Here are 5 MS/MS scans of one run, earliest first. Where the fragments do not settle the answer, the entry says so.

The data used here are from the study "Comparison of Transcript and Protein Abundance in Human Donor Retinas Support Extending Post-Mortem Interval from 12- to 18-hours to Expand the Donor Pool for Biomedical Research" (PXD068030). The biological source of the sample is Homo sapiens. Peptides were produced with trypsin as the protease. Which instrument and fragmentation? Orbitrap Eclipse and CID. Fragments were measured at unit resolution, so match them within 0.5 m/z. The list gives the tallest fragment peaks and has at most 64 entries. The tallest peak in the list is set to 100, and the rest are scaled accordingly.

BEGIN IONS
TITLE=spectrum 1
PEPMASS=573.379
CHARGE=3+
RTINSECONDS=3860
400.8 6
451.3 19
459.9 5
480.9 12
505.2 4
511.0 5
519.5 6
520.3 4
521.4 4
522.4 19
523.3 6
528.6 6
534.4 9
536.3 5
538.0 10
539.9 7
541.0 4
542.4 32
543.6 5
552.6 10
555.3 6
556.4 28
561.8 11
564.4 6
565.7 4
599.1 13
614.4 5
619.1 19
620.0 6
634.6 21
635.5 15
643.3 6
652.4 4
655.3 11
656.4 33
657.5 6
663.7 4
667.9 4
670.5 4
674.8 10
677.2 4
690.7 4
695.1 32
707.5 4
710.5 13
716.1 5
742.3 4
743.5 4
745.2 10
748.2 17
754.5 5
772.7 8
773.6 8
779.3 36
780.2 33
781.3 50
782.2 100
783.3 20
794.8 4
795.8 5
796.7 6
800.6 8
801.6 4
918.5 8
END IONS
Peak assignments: 451.3 [y1 +K[TMTpro]], 522.4 [y2 +A], 918.5 [y6], 800.6 [b4], 542.4 [b7²⁺ +PGE], 599.1 [b8²⁺ +L], 634.6 [b9²⁺ +A], 556.4 [b2-H2O], 523.3 [y2 isotope], 801.6 [b4 isotope]
Proposed sequence: [TMTpro]-RLLLPGELAK[TMTpro]
How sure: 35%
Runners-up: anything else - 65%
Measured neutral mass: 1717.115 Da

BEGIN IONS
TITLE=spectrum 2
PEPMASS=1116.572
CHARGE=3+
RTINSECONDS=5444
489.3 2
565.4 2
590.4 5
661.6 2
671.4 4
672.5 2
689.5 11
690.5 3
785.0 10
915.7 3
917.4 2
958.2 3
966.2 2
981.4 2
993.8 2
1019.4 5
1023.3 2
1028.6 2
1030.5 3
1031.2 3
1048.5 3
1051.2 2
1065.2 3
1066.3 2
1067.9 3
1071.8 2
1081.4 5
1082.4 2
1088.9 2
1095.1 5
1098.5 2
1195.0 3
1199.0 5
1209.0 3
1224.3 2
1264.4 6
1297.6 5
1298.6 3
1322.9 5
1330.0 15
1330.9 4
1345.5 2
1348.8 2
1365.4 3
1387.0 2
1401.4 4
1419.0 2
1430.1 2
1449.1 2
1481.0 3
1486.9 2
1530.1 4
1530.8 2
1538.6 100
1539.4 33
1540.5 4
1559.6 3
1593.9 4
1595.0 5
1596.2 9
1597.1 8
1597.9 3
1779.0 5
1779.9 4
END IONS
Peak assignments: 785.0 [y11²⁺], 489.3 [b2 +[TMTpro]-AL], 590.4 [b3 +T], 915.7 [b6 +VPE], 1028.6 [b7 +L], 1779.0 [b13], 1264.4 [b17²⁺], 1365.4 [b19²⁺ +MA], 1481.0 [b21²⁺ +AC[Carbamidomethyl]], 1538.6 [b22²⁺ +D], 1048.5 [y9-NH3], 689.5 [b4 or y6], 1330.0 [b18²⁺ or y20²⁺], 1779.9 [b13 isotope]
Proposed sequence: [TMTpro]-ALTVPELTQQMFDAK[TMTpro]NMMAAC[Carbamidomethyl]DPR via the M+1 peak
How sure: 75%
Runners-up: [TMTpro]-ALTVPELTQQ[Deamidated]MFDAK[TMTpro]NMMAAC[Carbamidomethyl]DPR - 15%; [TMTpro]-ALTVPELTQ[Deamidated]QMFDAK[TMTpro]NMMAAC[Carbamidomethyl]DPR - 10%
Deamidation and a 13C precursor both add about 1 Da.
Measured neutral mass: 3346.694 Da (M+1 peak)

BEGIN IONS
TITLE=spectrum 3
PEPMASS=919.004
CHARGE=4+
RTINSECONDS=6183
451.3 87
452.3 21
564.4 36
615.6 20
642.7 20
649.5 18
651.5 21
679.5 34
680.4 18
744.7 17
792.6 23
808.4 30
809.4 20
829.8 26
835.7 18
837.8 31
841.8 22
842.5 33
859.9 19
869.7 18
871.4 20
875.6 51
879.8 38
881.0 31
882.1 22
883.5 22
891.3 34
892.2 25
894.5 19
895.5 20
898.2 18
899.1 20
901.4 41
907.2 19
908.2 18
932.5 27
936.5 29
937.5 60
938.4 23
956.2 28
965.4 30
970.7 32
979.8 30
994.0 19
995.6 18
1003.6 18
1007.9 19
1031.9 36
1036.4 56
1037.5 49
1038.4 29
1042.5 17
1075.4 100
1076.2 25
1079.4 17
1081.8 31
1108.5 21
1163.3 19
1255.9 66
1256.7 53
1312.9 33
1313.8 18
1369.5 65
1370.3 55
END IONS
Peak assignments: 451.3 [y1 +K[TMTpro]], 564.4 [y2 +L], 679.5 [y3 +D], 808.4 [y4 +E], 936.5 [y6 +GA], 994.0 [y16²⁺], 1003.6 [b6], 979.8 [b16²⁺], 1007.9 [b17²⁺ +G], 1255.9 [b21²⁺], 1312.9 [b22²⁺ +N], 1369.5 [b23²⁺ +I], 970.7 [b16-H2O²⁺], 452.3 [y1 isotope], 680.4 [y3 isotope], 809.4 [y4 isotope]
Proposed sequence: [TMTpro]-TIQENLNLALNSASAIGC[Carbamidomethyl]HVVNIGAEDLK[TMTpro]
How sure: 90%
Protein's organism: Homo sapiens; Measured neutral mass: 3671.987 Da; Peptide ends: one end was not made by the enzyme

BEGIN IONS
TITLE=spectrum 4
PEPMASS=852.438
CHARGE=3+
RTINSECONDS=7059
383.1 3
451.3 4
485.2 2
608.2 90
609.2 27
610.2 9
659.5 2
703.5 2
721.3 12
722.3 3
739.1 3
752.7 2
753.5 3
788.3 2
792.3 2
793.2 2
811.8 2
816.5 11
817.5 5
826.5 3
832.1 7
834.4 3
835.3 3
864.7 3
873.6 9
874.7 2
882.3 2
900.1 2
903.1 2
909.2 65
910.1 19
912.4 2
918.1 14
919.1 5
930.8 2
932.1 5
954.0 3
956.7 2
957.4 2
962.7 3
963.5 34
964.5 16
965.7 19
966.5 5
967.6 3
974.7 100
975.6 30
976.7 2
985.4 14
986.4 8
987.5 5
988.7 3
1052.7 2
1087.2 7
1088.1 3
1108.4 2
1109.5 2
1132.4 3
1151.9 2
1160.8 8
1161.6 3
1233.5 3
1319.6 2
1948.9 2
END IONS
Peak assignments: 383.1 [y3 +FGC[Carbamidomethyl]], 608.2 [y6 +PGA], 721.3 [y7 +I], 792.3 [y8 +A], 1108.4 [y12], 703.5 [b4], 816.5 [b5 +L], 963.5 [b6 +F], 1319.6 [b9 +PC[Carbamidomethyl]V], 832.1 [b13²⁺], 918.1 [b15²⁺ +TA], 974.7 [b16²⁺ +I], 1087.2 [b19²⁺ +PGA], 1160.8 [b20²⁺ +F], 873.6 [b14-H2O²⁺], 909.2 [b15-H2O²⁺], 965.7 [b16-H2O²⁺], 609.2 [y6 isotope], 722.3 [y7 isotope], 817.5 [b5 isotope], 964.5 [b6 isotope]
Proposed sequence: [TMTpro]-VLDALFPC[Carbamidomethyl]VQGGTTAIPGAFGC[Carbamidomethyl]
How sure: 90%
Protein's organism: Homo sapiens; Measured neutral mass: 2554.292 Da; Peptide ends: one end was not made by the enzyme

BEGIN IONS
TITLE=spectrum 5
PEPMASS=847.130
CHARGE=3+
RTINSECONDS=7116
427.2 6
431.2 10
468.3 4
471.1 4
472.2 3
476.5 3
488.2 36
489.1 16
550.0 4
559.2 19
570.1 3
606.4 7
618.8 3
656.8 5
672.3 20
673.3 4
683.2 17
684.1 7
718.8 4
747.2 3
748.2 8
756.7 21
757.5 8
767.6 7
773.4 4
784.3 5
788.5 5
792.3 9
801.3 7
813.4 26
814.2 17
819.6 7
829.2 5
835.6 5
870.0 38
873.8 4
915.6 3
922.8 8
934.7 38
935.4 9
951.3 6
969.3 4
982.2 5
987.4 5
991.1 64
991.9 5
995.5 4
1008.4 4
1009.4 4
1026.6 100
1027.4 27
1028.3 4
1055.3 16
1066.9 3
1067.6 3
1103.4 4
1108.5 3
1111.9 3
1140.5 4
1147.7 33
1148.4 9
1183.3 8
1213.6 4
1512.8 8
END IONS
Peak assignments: 431.2 [y4], 488.2 [y5 +G], 559.2 [y6 +A], 672.3 [y7 +L], 801.3 [y8 +E], 935.4 [b6], 1512.8 [b11], 756.7 [b11²⁺], 813.4 [b12²⁺ +I], 870.0 [b13²⁺ +L], 934.7 [b14²⁺ +E], 991.1 [b15²⁺ +L], 1026.6 [b16²⁺ +A], 1055.3 [b17²⁺ +G], 1147.7 [b19²⁺ +NA], 1183.3 [b20²⁺ +A], 784.3 [y8-NH3], 683.2 [b10-H2O²⁺], 489.1 [y5 isotope], 673.3 [y7 isotope]
Proposed sequence: [TMTpro]-M[Oxidation]AAVLEYLTAEILELAGNAAR
How sure: 90%
Measured neutral mass: 2538.368 Da; Peptide ends: one end was not made by the enzyme